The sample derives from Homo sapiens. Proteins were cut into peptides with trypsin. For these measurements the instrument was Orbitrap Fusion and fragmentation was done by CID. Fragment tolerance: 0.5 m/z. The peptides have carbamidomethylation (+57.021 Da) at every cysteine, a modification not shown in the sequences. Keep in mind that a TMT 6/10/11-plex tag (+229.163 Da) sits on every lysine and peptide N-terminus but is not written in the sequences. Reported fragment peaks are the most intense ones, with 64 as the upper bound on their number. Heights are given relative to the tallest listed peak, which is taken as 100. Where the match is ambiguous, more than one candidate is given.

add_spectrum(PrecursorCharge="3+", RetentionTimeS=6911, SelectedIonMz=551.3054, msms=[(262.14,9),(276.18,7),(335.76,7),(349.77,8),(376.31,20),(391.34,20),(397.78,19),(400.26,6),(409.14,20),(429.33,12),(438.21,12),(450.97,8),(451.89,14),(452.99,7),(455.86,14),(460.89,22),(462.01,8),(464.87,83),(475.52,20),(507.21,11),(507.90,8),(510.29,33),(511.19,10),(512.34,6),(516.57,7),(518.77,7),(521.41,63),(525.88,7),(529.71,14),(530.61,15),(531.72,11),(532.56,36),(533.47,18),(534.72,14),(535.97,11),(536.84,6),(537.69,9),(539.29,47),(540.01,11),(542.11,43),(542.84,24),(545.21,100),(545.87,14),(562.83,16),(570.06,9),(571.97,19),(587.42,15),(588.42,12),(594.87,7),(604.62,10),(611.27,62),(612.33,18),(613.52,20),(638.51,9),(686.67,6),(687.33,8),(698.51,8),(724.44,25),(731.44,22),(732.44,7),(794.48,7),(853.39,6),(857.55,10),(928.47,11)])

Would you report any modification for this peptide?
None to report.

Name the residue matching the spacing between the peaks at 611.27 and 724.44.
Here the gap is 113.17, a match for leucine or isoleucine (L/I) with its residue mass of 113.08.

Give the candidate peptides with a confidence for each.
HAIFTEITTFSR
Confidence: almost certain

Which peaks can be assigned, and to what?
545.21 is parent-H2O³⁺; 464.87 is b6²⁺; 521.41 is b7²⁺; 611.27 is y5; 510.29 is y4; 724.44 is y6; 409.14 is y3; 613.52 is b9-H2O²⁺; 571.97 is b8²⁺; 612.33 is y5 M+1; 455.86 is b6-H2O²⁺; 438.21 is b2; 928.47 is b6; 511.19 is y4 M+1; 262.14 is y2; 349.77 is b4²⁺; 698.51 is b4; 276.18 is b3²⁺; 853.39 is y7; 400.26 is b5²⁺

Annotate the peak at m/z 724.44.
That's y6 at m/z 724.44, in other words the last 6 residues (ITTFSR), charge 1+.

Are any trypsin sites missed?
No, none.

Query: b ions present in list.
b2, b3, b4, b5, b6, b7 and b8.

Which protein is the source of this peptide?
E3 ubiquitin-protein ligase RNF213 (RNF213, Q63HN8), residues 3312 to 3323.